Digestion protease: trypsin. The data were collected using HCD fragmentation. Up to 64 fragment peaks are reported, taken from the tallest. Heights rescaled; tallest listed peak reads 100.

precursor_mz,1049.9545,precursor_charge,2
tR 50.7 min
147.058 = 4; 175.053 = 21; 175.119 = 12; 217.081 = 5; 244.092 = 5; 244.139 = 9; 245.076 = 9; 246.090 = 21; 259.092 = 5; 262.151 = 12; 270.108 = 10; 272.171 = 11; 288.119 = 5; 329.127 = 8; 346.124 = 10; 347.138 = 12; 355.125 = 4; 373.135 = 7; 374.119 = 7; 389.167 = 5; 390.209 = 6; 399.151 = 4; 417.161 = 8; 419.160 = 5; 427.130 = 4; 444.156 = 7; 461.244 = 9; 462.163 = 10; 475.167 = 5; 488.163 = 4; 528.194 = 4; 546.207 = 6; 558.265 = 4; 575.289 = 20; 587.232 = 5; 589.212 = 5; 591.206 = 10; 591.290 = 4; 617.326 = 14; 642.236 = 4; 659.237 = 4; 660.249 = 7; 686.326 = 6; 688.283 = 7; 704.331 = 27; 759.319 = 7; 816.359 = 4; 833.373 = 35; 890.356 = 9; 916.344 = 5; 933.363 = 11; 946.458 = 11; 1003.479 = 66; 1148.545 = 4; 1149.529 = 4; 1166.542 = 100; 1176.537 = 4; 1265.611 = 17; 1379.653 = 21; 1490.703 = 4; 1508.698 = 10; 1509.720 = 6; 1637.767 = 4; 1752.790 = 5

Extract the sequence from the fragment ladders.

The uncharged mass of the precursor at m/z 1049.9545 (2+) is 2097.894 Da.

y series (read from the C-terminus; start 19.018, water plus a proton):
y1 175.119: +156.101 = R
y2 262.151: +87.032 = S
y3 390.209: +128.058 = Q
y4 461.244: +71.035 = A
y5 575.289: +114.045 = N
y6 704.331: +129.042 = E
y7 833.373: +129.042 = E
y8 946.458: +113.085 = L/I
y9 1003.479: +57.021 = G
y10 1166.542: +163.063 = Y
y11 1265.611: +99.069 = V
y12 1379.653: +114.042 = N
y13 1508.698: +129.045 = E
How far from the last y ion to MH+? 590.20 = a stretch of undetermined residues

The b ladder begins at 1.007 (a proton) and is read from the N-terminus:
b? 175.053: +174.046 = a mass that would fit S + S
b? 246.090: +71.037 = A
b? 347.138: +101.048 = T
b? 462.163: +115.025 = D
b? 591.206: +129.043 = E
b? 933.363: +342.157 = a stretch of undetermined residues

Result: <174.046>ATDEENVYGLEENAQSR, incomplete where a mass is shown. Any L could be I.

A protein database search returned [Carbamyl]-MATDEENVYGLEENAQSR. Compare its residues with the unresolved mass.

Gap 174.046 -> [Carbamyl]-M (174.046)
The peptide's calculated mass is 2097.891 Da.

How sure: firm
Peak identities: 175.119 y1+ | 262.151 y2+ | 390.209 y3+ | 461.244 y4+ | 575.289 y5+ | 704.331 y6+ | 833.373 y7+ | 946.458 y8+ | 1003.479 y9+ | 1166.542 y10+ | 1265.611 y11+ | 1379.653 y12+ | 1508.698 y13+ | 175.053 b1+ | 246.090 b2+ | 347.138 b3+ | 462.163 b4+ | 591.206 b5+ | 933.363 b8+ | 244.139 y2-H2O+ | 558.265 y5-NH3+ | 686.326 y6-H2O+ | 329.127 b3-H2O+ | 444.156 b4-H2O+ | 147.058 a1+ | 217.081 internal TD | 244.092 internal EN | 245.076 internal DE | 259.092 internal EE | 270.108 internal ATD-H2O | 288.119 internal ATD | 346.124 internal TDE | 355.125 internal EEN-H2O | 373.135 internal EEN | 374.119 internal DEE | 417.161 internal ATDE | 475.167 internal TDEE | 488.163 internal DEEN